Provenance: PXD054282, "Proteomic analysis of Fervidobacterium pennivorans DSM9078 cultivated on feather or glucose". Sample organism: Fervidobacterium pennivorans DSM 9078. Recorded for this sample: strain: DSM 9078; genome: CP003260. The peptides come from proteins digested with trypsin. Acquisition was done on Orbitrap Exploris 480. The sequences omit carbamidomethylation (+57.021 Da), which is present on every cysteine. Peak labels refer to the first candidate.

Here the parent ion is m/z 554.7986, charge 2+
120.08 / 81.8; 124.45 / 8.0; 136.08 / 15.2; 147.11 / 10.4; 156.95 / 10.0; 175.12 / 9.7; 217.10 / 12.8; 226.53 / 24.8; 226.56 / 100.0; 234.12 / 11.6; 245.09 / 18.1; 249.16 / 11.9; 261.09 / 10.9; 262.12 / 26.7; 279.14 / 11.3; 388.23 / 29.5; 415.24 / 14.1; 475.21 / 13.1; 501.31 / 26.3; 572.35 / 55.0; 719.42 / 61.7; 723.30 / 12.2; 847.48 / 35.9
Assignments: 175.12 [y1] | 388.23 [y4] | 501.31 [y5] | 572.35 [y6] | 719.42 [y7] | 847.48 [y8] | 262.12 [b2] | 245.09 [b2-NH3] | 234.12 [a2] | 120.08 [F immonium]
Shortlist:
1) FNQFAIAAAR - 0.99
Modified residues: none; Chemical formula: C51H77N15O13; Calculated mass: 1107.5825 Da; Intensity explained: 58%; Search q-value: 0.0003; Source protein: 3-oxoacyl-[acyl-carrier-protein] synthase 2 (Ferpe_0891, H9UBW0); Protein positions: 73-82; Precursor neutral mass: 1107.583 Da